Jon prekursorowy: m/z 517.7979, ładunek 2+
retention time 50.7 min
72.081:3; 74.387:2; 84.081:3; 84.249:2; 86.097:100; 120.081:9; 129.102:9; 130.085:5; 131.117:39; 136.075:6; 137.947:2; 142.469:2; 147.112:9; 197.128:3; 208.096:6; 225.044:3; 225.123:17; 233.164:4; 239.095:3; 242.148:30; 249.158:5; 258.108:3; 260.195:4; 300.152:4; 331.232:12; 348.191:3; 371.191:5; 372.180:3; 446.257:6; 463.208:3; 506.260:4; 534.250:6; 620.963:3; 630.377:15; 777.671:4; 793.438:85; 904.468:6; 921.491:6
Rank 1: LQYLADALK
Confidence in the match: firm
Chemical formula: C48H79N11O14
Backbone bonds with an ion: 7 of 8
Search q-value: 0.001
Measured neutral mass: 1033.581 Da
Assignments:
m/z 147.112: y1
m/z 260.195: y2
m/z 331.232: y3
m/z 446.257: y4
m/z 630.377: y6
m/z 793.438: y7
m/z 921.491: y8
m/z 242.148: b2
m/z 129.102: y1-H2O
m/z 130.085: y1-NH3
m/z 904.468: y8-NH3
m/z 225.123: b2-NH3
m/z 258.108: int. ADA
m/z 300.152: int. LAD
m/z 348.191: int. YLA
m/z 371.191: int. LADA
m/z 84.081: imm(K-NH3)
m/z 86.097: imm(L/I)
m/z 136.075: imm(Y)

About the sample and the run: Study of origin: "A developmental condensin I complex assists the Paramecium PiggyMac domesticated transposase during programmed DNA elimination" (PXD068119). Organism(s): Paramecium tetraurelia. enzyme=trypsin. The instrument in this experiment was timsTOF Pro 2.